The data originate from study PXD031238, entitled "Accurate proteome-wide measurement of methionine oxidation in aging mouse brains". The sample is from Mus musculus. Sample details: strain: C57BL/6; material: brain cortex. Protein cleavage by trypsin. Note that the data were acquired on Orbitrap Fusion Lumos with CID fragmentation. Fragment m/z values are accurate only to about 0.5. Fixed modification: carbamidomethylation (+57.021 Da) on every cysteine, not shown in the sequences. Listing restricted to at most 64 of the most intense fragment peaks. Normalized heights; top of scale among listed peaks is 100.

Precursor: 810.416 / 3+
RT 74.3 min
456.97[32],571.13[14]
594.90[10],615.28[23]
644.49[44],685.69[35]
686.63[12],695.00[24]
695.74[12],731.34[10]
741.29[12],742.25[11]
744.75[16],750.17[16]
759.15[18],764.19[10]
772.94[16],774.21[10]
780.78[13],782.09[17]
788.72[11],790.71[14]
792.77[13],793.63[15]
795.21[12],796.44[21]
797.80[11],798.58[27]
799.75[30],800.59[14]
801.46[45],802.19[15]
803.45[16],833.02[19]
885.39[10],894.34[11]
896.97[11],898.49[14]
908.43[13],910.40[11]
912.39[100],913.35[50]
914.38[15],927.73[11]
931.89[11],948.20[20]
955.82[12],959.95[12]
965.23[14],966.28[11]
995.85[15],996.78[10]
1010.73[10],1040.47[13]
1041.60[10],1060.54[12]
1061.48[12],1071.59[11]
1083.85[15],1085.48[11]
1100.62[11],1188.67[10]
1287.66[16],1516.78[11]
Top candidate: KTGTSGTTQPETVTKAPSPEQQR
Est. probability: 85%
Other contenders: none found
Intensity explained: 28%
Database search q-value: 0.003
Source protein: Adenomatous polyposis coli protein 2 (Apc2, Q9Z1K7)
Peak identities:
912.39	y8
913.35	y8 13C
644.49	b13^2
456.97	y8^2
615.28	b7-H2O
1040.47	y9
795.21	b16^2
695.74	b14^2
1100.62	y21^2
1041.60	y9 13C